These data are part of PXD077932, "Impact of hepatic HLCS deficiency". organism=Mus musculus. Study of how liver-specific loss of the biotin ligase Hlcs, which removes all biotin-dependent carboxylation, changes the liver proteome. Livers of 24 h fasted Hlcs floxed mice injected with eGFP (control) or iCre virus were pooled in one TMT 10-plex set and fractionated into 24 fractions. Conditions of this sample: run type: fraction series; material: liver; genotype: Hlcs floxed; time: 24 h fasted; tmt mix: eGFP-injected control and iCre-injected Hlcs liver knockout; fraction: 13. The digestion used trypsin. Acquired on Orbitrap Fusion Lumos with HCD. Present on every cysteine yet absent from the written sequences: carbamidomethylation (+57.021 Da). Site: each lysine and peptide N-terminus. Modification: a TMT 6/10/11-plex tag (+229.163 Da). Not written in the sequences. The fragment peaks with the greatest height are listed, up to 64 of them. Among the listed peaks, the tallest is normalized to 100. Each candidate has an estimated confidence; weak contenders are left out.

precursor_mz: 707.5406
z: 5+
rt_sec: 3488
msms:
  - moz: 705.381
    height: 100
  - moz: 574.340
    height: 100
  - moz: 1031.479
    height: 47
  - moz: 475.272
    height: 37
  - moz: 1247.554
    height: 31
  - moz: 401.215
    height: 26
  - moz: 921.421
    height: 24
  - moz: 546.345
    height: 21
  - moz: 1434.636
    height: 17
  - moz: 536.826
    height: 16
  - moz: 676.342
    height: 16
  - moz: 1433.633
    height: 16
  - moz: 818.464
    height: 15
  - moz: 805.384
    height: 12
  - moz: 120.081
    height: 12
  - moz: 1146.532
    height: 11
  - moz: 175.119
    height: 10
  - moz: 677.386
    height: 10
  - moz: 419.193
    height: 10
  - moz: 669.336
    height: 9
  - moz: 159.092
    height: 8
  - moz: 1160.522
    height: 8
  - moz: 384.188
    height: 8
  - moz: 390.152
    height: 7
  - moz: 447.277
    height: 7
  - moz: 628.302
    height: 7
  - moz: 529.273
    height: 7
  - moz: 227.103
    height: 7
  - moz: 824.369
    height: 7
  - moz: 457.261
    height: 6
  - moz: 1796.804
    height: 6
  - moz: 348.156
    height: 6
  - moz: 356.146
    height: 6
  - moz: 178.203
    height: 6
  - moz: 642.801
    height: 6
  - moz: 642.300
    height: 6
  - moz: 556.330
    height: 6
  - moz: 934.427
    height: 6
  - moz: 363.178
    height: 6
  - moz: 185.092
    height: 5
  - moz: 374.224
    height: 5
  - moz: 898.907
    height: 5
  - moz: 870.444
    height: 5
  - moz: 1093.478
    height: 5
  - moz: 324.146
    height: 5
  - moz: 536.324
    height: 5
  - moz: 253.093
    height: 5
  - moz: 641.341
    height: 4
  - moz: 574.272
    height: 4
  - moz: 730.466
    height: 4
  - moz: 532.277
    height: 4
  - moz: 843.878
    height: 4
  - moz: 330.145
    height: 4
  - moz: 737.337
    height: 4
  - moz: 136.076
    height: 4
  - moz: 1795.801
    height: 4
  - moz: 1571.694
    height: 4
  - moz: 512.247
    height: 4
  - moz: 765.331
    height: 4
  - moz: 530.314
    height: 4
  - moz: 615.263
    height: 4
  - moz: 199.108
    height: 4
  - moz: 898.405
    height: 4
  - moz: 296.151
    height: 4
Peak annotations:
- b5, 705.381
- b4, 574.340
- y8, 1031.479
- b3, 475.272
- y10, 1247.554
- y3, 401.215
- a4, 546.345
- y11 isotope, 1434.636
- y5, 676.342
- y11, 1433.633
- b6, 818.464
- y6, 805.384
- imm. F, 120.081
- y1, 175.119
- a5, 677.386
- int. STVM, 419.193
- int. PSYALH, 669.336
- imm. W, 159.092
- y9, 1160.522
- y3-NH3, 384.188
- int. HHD, 390.152
- a3, 447.277
- y4, 529.273
- int. EP, 227.103
- b3-H2O, 457.261
- y14 isotope, 1796.804
- int. PSY, 348.156
- int. EPE, 356.146
- b4-H2O, 556.330
- y7, 934.427
- int. PQH, 363.178
- int. PS, 185.092
- b2, 374.224
- y14²⁺ isotope, 898.907
- int. HW, 324.146
- int. HD, 253.093
- int. PSYAL, 532.277
- int. PSY-H2O, 330.145
- imm. Y, 136.076
- y14, 1795.801
- y4-NH3, 512.247
- int. PQHWSE, 765.331
- int. EP-CO, 199.108
- y14²⁺, 898.405
- int. HW-CO, 296.151
Best candidate: GSTVMIPSYALHHDPQHWSEPEEFQPER
Confidence: 0.99
Alternatives: none
Formula: C155[13C]4H230N41[15N]O48S
Monoisotopic mass: 3532.6673 Da
Mass error: -0.2 ppm
Intensity explained: 83%
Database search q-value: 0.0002
Source protein: Cytochrome P450 3A11 (Cyp3a11, Q64459)
Organism: Mus musculus
Measured neutral mass: 3532.667 Da
Residues the ladder does not order: G1-S2, P7-D14, P15-H17, P26-E27